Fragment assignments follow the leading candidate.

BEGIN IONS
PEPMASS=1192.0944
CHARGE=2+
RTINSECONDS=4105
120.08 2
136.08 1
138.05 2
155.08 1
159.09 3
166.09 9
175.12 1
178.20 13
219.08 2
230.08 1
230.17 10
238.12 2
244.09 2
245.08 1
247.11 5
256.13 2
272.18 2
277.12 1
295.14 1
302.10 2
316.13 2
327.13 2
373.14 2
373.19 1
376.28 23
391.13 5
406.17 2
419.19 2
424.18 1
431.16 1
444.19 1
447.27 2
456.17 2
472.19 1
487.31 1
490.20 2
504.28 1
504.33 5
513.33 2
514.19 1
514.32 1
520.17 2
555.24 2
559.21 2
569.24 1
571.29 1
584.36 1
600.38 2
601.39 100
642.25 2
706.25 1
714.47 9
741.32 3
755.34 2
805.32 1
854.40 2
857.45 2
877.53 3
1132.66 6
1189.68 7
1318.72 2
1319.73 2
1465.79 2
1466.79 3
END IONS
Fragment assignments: 376.28: y(1) +K(tmt) | 504.33: y(2) +Q | 601.39: y(3) +P | 714.47: y(4) +I | 877.53: y(5) +Y | 1132.66: y(8) +PGT | 1189.68: y(9) +G | 1318.72: y(10) +E | 1465.79: y(11) +F | 247.11: b(2) +VM(ox) | 490.20: b(5) +AGD | 805.32: b(7) +EW | 487.31: y(2)-NH3 | 584.36: y(3)-NH3 | 472.19: b(5)-H2O | 555.24: b(6)-CH4SO | 741.32: b(7)-CH4SO | 854.40: b(8)-CH4SO | 155.08: int GP | 219.08: int M(ox)A | 238.12: int PGT-H2O | 244.09: int AGD | 245.08: int DE | 256.13: int PGT | 277.12: int FE | 302.10: int GDE | 316.13: int EW | 373.14: int AGDE | 391.13: int M(ox)AGD | 419.19: int PGTY | 431.16: int DEW | 120.08: F immonium | 136.08: Y immonium | 159.09: W immonium | 230.17: whole tag | 1319.73: y(10) iso1
ID: VM(ox)AGDEWLFEGPGTYIPQK(tmt)
Est. probability: 0.99
Formula: C107[13C]4H164N23[15N]O32S
Mass error: -1.1 ppm
Neutral mass: 2382.174 Da
Stretches of unproven order: V1-M2, A3-D5, E6-W7, P12-T14

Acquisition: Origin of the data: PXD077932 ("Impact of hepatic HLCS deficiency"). Taxonomy: Mus musculus. Enzyme used for proteolysis: trypsin. Measured on Orbitrap Fusion Lumos (HCD).